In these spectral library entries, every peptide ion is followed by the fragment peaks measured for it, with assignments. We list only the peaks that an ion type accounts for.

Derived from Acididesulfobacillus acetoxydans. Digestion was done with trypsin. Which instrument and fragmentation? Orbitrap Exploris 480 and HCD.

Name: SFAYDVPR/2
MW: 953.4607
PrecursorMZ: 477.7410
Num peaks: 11
120.081 81 immonium F
136.077 11 immonium Y
175.120 21 y1
207.114 100 a2
235.108 30 b2
255.149 11 y2-NH3
272.173 9 y2
371.243 26 y3
486.271 25 y4
649.334 42 y5
720.372 73 y6
Chance of being right: 99%

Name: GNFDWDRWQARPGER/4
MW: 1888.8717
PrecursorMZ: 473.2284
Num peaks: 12
101.072 19 immonium Q
120.081 34 immonium F
155.047 13 b2-NH3
159.093 11 immonium W
172.072 13 b2
175.120 12 y1
385.880 21 y9+++
424.220 23 y10+++
458.235 13 y4
486.247 100 y11+++
524.590 61 y12+++
573.613 81 y13+++
Chance of being right: 99%

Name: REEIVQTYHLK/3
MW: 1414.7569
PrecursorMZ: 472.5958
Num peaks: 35
101.072 15 immonium Q
102.056 2 immonium E
110.072 13 immonium H
129.103 8 y1-H2O
130.087 3 y1-NH3
136.076 4 immonium Y
147.113 7 y1
223.157 2 int(HL-CO)
228.137 2 int(VQ)
251.152 6 int(HL)
260.199 12 y2
286.152 4 b2
301.131 4 int(YH)
331.189 2 y5++
386.213 7 y6-H2O++
386.706 12 y6-NH3++
397.259 12 y3
402.180 9 int(TYH)
414.215 4 int(YHL)
415.196 56 b3
466.924 2 parent-NH3+++
500.286 16 a4
515.265 5 int(TYHL)
528.280 100 b4
560.322 11 y4
599.355 12 a5
627.351 35 b5
661.370 27 y5
755.406 7 b6
771.422 7 y6-H2O
772.404 31 y6-NH3
789.428 19 y6
856.458 1 b7
888.502 4 y7
1019.520 2 b8
Chance of being right: 99%

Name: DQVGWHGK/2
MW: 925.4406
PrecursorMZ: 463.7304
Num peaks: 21
101.108 7 immonium K
110.072 24 immonium H
129.103 94 y1-H2O
130.087 5 y1-NH3
147.114 8 y1
159.093 4 immonium W
204.137 16 y2
216.100 8 a2
226.084 13 b2-H2O
227.068 23 b2-NH3
244.094 100 b2
323.185 5 y3-H2O
341.195 42 y3
343.166 5 b3
381.168 17 int(GWH)
397.704 25 y7-NH3++
438.190 5 int(GWHG)
480.236 11 int(VGWH)
527.276 11 y4
584.297 86 y5
683.366 82 y6
Chance of being right: 99%

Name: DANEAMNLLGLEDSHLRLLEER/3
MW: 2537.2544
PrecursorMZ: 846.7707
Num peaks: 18
102.056 23 immonium E
104.054 22 immonium M
110.072 31 immonium H
159.077 28 a2
175.120 61 y1
301.119 26 b3
304.164 22 y2
501.196 23 b5
576.832 43 y9++
783.923 74 y13++
840.468 86 y14++
897.011 38 y15++
954.025 65 y16++
1019.550 93 y17++
1055.061 69 y18++
1055.565 100 y18++ 13C
1119.596 37 y19++
1176.601 37 y20++
Chance of being right: 90%